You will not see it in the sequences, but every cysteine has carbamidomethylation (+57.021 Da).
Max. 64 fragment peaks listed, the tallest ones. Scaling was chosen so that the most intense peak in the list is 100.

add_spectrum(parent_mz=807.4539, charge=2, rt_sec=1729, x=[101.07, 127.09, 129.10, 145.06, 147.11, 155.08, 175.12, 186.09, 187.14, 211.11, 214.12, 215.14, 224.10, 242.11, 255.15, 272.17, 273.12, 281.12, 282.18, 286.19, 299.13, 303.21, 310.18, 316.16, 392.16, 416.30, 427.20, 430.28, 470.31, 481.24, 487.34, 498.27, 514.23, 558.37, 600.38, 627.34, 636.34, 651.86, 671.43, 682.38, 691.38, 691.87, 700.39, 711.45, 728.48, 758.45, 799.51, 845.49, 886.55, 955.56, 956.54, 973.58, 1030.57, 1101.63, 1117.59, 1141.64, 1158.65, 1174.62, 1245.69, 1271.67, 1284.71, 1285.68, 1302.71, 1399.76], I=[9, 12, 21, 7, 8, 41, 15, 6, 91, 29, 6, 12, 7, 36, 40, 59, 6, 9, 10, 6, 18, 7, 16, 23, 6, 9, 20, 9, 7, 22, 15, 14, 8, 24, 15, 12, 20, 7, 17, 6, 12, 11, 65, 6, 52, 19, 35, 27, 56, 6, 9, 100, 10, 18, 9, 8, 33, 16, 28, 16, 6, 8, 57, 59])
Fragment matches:
973.58 y10
187.14 a2
700.39 y15++
1399.76 y15
1302.71 y14
886.55 y9
728.48 y7
155.08 internal PG
242.11 internal PGS
799.51 y8
1158.65 y12
1245.69 y13
558.37 y5
129.10 y1-H2O
427.20 internal PGSGQ
299.13 internal PGSG
1101.63 y11
487.34 y4
215.14 b2
127.09 internal PG-CO
691.38 y15-H2O++
691.87 y15-NH3++
101.07 immonium Q
416.30 y3
147.11 y1
1141.64 y12-NH3
1285.68 y14-NH3
514.23 internal PGSGQS
303.21 y2
145.06 internal GS
470.31 y4-NH3
651.86 y14++
224.10 internal PGS-H2O
273.12 internal SGQ
711.45 y7-NH3
286.19 y2-NH3
186.09 internal GQ
1284.71 y14-H2O
955.56 y10-H2O
Proposed peptides:
1. TLPGSGQSSAGLAALRK: 99%
PTMs: none; Formula: C68H120N22O23; Monoisotopic mass: 1612.8897 Da; Bond coverage: 14 of 16; Order not fixed by the main ion series: T1-L2, G11-L12

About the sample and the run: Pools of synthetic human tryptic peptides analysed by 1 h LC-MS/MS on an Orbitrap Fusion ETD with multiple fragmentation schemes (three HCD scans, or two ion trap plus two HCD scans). Sample details: run type: standard. The fragmentation method was HCD. Sample: chemically synthesised peptides.